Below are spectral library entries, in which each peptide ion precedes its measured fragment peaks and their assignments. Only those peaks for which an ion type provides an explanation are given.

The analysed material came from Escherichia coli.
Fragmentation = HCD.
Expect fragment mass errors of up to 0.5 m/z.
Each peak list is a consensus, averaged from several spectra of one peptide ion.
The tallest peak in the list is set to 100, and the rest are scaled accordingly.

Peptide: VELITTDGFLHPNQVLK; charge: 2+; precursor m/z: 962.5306
229.16 66 b2
342.17 69 b3
538.24 22 b5-H2O
698.50 100 y6
735.52 30 y13²⁺
829.42 17 b8
835.46 14 y7
848.53 27 y15²⁺
948.69 14 y8
953.55 35 p-H2O²⁺
1095.86 19 y9
1152.69 37 y10
1226.62 28 b11
1267.57 24 y11
1469.85 44 y13
Match probability: 0.99

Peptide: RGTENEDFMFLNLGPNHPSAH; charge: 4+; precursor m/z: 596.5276
120.26 20 immonium F
156.00 34 y1
411.22 32 y4
522.50 30 y10²⁺
558.28 29 b5
578.60 54 y11²⁺
652.49 49 y12²⁺
759.40 22 y7
802.42 100 b7
803.43 31 b7 13C
816.52 54 y8
949.55 66 b8
950.43 48 b8 13C
1080.48 24 b9
Match probability: 0.99